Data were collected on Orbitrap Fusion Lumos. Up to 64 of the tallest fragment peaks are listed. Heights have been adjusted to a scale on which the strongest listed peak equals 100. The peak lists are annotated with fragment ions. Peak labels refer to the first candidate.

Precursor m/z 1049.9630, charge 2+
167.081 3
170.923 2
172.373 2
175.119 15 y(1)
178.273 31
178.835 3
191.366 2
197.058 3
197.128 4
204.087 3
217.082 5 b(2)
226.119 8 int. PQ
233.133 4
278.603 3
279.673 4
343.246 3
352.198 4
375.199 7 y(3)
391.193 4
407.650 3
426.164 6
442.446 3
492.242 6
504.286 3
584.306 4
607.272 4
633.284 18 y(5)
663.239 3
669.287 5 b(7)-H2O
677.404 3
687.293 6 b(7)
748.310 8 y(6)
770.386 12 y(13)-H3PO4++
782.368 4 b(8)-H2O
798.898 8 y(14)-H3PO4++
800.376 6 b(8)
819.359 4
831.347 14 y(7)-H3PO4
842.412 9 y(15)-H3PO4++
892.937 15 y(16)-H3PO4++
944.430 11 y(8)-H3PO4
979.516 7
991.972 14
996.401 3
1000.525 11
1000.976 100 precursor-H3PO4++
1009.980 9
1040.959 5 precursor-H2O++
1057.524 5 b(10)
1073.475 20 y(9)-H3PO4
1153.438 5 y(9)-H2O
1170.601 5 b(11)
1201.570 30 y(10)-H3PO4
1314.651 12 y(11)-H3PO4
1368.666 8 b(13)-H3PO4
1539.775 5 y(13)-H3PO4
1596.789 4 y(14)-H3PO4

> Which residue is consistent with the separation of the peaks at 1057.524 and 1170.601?
The separation is 113.077, consistent with leucine or isoleucine (L/I) at residue mass 113.084.

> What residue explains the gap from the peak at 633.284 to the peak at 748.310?
The observed gap, 115.026, agrees with the residue mass of aspartate (D), 115.027.

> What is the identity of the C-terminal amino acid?
That is arginine (R).

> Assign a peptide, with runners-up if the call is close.
1. SETSGPQIKELT[+79.9663]DEEAER	99%

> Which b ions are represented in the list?
b2, b7, b8, b10 and b11.

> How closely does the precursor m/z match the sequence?
The calculated m/z equals 1049.9624; accordingly, the error equals +0.5 ppm.

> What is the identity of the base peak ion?
The ion precursor-H3PO4++ gives the peak at m/z 1000.976; it corresponds to the whole peptide after loss of phosphoric acid.

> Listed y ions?
y1, y3, y5 and y6.